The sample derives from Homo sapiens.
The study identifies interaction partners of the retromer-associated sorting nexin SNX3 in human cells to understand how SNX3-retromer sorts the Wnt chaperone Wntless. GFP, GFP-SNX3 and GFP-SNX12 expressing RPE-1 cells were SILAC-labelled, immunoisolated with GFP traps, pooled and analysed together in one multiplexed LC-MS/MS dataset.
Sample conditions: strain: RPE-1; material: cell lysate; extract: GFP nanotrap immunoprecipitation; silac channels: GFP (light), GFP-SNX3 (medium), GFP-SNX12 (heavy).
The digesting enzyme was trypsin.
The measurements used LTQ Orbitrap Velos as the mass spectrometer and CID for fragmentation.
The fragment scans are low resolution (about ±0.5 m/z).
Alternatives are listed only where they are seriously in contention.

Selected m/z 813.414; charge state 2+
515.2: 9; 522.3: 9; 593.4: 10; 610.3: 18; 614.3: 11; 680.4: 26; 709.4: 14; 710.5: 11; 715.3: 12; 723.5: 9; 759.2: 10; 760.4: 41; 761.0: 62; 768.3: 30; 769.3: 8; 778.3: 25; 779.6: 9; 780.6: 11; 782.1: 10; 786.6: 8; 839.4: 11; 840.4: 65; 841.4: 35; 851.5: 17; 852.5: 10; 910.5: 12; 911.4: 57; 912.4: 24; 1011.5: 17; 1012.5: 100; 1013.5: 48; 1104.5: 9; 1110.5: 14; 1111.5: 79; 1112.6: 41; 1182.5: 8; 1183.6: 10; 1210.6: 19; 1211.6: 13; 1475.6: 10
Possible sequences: {"AIAC[Carbamidomethyl]VVTAC[Carbamidomethyl]SAELEK[Label:2H(4)]": "secure, 99%"}
Modified residues: carbamidomethylation on C4, carbamidomethylation on C9 and a SILAC label on K15
Formula: C67H112[2H]4N18O24S2
Theoretical neutral mass: 1624.8102 Da
Explained intensity: 65%
Bond coverage: 9 of 14
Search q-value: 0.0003
Species: Homo sapiens
Peak annotations: 515.2 (b_5); 522.3 (y_4); 593.4 (y_5); 614.3 (b_6); 680.4 (y_6); 715.3 (b_7); 768.3 (b_8-H2O); 769.3 (b_8-H2O isotope); 840.4 (y_7); 841.4 (y_7 isotope); 911.4 (y_8); 912.4 (y_8 isotope); 1012.5 (y_9); 1013.5 (y_9 isotope); 1104.5 (b_11); 1111.5 (y_10); 1112.6 (y_10 isotope); 1210.6 (y_11); 1211.6 (y_11 isotope); 1475.6 (b_14)